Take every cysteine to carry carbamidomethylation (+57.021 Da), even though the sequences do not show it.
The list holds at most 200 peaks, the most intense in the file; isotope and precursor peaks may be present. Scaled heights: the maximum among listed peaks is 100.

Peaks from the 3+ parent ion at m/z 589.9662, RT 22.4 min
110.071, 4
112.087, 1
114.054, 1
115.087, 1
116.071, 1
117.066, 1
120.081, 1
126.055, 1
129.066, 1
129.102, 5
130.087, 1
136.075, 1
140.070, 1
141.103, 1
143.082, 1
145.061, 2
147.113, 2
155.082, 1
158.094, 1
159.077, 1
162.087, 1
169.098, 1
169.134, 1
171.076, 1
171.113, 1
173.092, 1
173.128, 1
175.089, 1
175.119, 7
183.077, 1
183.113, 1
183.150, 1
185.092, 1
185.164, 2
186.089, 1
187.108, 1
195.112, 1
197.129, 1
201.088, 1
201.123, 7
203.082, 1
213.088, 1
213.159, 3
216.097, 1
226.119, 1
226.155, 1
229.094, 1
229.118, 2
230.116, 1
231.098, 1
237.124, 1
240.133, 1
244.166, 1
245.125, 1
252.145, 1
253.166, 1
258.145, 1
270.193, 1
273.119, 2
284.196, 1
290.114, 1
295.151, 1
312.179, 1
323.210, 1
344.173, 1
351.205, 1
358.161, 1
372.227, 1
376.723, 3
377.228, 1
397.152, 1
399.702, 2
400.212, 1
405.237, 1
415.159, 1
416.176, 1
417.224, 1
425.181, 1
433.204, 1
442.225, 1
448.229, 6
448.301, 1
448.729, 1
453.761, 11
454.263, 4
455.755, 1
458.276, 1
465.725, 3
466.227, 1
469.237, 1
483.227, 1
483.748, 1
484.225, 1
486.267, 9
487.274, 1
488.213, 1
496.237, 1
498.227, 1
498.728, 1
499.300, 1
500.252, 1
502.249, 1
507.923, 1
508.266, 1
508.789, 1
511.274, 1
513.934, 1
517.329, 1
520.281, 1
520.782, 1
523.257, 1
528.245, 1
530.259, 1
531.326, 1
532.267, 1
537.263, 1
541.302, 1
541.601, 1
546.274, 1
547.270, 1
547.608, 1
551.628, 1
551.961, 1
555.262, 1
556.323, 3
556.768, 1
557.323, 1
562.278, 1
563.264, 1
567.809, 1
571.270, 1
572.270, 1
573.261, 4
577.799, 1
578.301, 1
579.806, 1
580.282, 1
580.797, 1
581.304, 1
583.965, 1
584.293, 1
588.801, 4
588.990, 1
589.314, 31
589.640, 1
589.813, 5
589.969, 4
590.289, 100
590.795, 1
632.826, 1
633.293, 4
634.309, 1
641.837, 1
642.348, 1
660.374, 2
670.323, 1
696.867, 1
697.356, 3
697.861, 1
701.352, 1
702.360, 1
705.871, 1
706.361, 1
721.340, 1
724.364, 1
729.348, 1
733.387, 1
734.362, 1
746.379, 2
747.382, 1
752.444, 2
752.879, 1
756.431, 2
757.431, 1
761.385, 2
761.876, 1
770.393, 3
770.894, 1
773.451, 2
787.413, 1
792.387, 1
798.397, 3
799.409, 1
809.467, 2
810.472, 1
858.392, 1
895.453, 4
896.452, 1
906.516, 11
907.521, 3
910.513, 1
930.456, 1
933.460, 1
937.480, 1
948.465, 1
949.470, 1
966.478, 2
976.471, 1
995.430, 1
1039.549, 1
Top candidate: DLEQKDEHLELRDK
Confidence: secure
Other candidates: nothing close
Modifications: none
Formula: C74H122N22O28
Calculated monoisotopic mass: 1766.8799 Da
Bonds covered: 11 of 13
Protein: Microtubule-associated protein 1A (Map1a, Q9QYR6)
Organism: Mus musculus
Neutral mass: 1766.877 Da
What each peak is:
y1: 147.113
y4: 531.326
y5: 660.374
y6: 773.451
y7: 910.513
y7^2: 455.755
y8: 1039.549
y8^2: 520.281
y9^2: 577.799
y10^2: 641.837
y11^2: 705.871
y12^2: 770.393
y12^3: 513.934
y13^3: 551.628
b2: 229.118
b3: 358.161
b6: 729.348
b7: 858.392
b8: 995.430
b8^2: 498.227
y1-H2O: 129.102
y1-NH3: 130.087
y5-H2O: 642.348
y6-NH3: 756.431
y8-H2O^2: 511.274
y10-H2O^2: 632.826
y11-H2O^2: 696.867
y11-NH3^2: 697.356
y12-H2O^2: 761.385
y12-NH3^2: 761.876
a2: 201.123
a6: 701.352
prec-H2O^3: 583.965
prec^3: 589.969
Imm-H: 110.071
Imm-R-NH3: 112.087
b8^2 isotope: 498.728
y8^2 isotope: 520.782
y13^3 isotope: 551.961
y9^2 isotope: 578.301
y11-NH3^2 isotope: 697.861
a6 isotope: 702.360
y6-NH3 isotope: 757.431
y12^2 isotope: 770.894

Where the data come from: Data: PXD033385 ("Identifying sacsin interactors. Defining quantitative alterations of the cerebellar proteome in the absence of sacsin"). Species in the dataset: Homo sapiens and Mus musculus. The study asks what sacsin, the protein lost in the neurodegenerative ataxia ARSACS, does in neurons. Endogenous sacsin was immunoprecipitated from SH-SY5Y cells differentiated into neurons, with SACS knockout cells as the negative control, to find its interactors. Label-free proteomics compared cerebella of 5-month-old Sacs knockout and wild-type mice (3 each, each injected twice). Sample details: strain: C57BL/6; material: cerebellum; genotype: wild type; extract: whole tissue lysate (8 M urea); method: Orbitrap Exploris 480. Digested with trypsin. The spectra were recorded with HCD fragmentation.